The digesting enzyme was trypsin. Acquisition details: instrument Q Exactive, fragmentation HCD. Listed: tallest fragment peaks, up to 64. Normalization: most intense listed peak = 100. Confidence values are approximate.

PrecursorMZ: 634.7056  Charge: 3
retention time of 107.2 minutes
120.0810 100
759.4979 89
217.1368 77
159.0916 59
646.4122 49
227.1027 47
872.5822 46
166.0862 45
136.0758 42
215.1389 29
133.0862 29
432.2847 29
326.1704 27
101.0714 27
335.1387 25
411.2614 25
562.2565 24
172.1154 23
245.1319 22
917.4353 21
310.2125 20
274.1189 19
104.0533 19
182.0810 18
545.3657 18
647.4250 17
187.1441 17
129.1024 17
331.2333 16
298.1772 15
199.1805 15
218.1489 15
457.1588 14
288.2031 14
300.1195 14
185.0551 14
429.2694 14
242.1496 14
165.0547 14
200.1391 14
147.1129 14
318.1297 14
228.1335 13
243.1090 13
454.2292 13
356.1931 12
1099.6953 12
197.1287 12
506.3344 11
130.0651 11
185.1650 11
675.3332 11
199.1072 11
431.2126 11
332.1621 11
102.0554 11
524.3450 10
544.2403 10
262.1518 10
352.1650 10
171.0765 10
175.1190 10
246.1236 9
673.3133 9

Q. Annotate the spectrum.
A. 147.1129 = y1, 218.1489 = y2, 331.2333 = y3, 432.2847 = y4, 545.3657 = y5, 646.4122 = y6, 759.4979 = y7, 872.5822 = y8, 1099.6953 = y10, 245.1319 = b2, 332.1621 = b3, 562.2565 = b5, 675.3332 = b6, 917.4353 = b8, 129.1024 = y1-H2O, 200.1391 = y2-H2O, 544.2403 = b5-H2O, 217.1368 = a2, 300.1195 = STE-H2O internal, 318.1297 = STE internal, 356.1931 = IQN internal, 429.2694 = LTIT internal, 431.2126 = LSTE internal, 101.0714 = immonium Q, 102.0554 = immonium E, 104.0533 = immonium M

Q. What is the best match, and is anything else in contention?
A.
1. MLSTEIQNLILTITLAK, probability 99%

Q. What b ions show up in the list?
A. b2, b3, b5, b6 and b8.

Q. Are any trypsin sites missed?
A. None present.

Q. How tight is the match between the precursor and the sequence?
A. The computed m/z is 634.7042; the error is therefore +2.2 ppm.